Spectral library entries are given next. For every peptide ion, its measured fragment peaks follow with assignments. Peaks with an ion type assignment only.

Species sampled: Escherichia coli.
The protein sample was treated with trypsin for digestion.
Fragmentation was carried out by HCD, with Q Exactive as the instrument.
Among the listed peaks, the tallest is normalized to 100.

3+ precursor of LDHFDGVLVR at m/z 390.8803
    86.097 | 100 = immonium L/I
    387.271 | 52 = y(3)
    175.119 | 41 = y(1)
    110.071 | 39 = immonium H
    274.187 | 34 = y(2)
    120.081 | 34 = immonium F
    253.092 | 23 = internal-DH
    185.165 | 12 = internal-VL-28
    685.293 | 10 = b(6)
    158.092 | 8 = y(1)-17
    366.176 | 8 = b(3)
    257.161 | 7 = y(2)-17
    225.098 | 6 = internal-DH-28
    400.160 | 5 = internal-DHF
    348.167 | 5 = b(3)-18
    543.360 | 5 = y(5)
    112.087 | 5 = immonium R-17
    213.159 | 5 = internal-VL
    285.134 | 4 = internal-HF
    805.450 | 4 = y(7)
    515.187 | 4 = internal-DHFD
    257.137 | 3 = internal-HF-28
    194.140 | 3 = y(3)(2+)
    457.185 | 3 = internal-HFDG
Probability correct: 0.99